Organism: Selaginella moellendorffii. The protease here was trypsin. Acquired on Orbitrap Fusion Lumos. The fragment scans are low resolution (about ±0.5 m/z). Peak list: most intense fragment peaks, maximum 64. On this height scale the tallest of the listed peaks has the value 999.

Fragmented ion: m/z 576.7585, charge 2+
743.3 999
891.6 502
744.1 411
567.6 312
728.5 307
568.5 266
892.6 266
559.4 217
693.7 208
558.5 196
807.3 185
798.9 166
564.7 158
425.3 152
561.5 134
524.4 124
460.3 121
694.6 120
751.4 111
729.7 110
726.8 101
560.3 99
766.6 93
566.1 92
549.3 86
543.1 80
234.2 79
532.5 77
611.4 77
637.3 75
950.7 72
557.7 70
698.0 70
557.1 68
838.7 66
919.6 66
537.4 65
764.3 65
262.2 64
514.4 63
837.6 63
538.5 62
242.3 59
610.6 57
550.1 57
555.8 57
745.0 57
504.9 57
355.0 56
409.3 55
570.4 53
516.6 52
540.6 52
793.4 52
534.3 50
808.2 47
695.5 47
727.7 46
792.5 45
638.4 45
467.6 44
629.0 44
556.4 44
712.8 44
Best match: NFYFGDSFR, high
Modified residues: none
Calculated mass: 1151.5036 Da
Mass error: -1.0 ppm
Share of listed intensity explained: 26%
Backbone bonds with an ion: 4 of 8
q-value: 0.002
Neutral mass: 1151.502 Da
Peaks accounted for: 234.2 -> a2 | 262.2 -> b2 | 409.3 -> y3 | 425.3 -> b3 | 524.4 -> y4 | 567.6 -> prec-H2O²⁺ | 611.4 -> b5-H2O | 728.5 -> y6 | 729.7 -> y6 iso1 | 891.6 -> y7 | 892.6 -> y7 iso1